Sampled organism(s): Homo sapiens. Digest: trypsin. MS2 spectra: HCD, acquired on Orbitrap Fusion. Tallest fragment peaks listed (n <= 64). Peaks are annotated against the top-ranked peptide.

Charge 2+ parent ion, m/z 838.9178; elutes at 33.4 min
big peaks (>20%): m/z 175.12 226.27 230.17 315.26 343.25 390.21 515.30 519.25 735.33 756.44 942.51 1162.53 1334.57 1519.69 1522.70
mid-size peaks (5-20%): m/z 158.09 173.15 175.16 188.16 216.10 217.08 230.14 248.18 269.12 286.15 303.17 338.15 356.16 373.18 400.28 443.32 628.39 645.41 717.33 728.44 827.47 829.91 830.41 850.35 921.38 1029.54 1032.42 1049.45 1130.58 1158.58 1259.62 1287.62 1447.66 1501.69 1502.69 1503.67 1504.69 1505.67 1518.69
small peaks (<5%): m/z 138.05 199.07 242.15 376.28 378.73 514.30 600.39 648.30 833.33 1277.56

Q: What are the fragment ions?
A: 175.12 y1 +R; 303.17 y2 +Q; 390.21 y3 +S; 519.25 y4 +E; 648.30 y5 +E; 735.33 y6 +S; 850.35 y7 +D; 921.38 y8 +A; 1049.45 y9 +Q; 1162.53 y10 +L; 1277.56 y11 +D; 1334.57 y12 +G; 343.25 b1 +[TMT6plex]-L; 400.28 b2 +G; 515.30 b3 +D; 628.39 b4 +L; 756.44 b5 +Q; 827.47 b6 +A; 942.51 b7 +D; 1029.54 b8 +S; 1158.58 b9 +E; 1287.62 b10 +E; 158.09 y1-NH3; 286.15 y2-NH3; 373.18 y3-NH3; 833.33 y7-NH3; 1032.42 y9-NH3; 315.26 a1; 600.39 a4; 728.44 a5; 1130.58 a9; 829.91 prec-H2O^2; 830.41 prec-NH3^2; 199.07 int SE-H2O; 216.10 int SQ; 217.08 int SE; 242.15 int LQ; 230.17 whole tag

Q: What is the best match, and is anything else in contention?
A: [TMT6plex]-LGDLQADSEESQR
Est. probability: 99%

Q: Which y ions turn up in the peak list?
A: y1, y2, y3, y4, y5, y6, y7, y8, y9, y10, y11 and y12.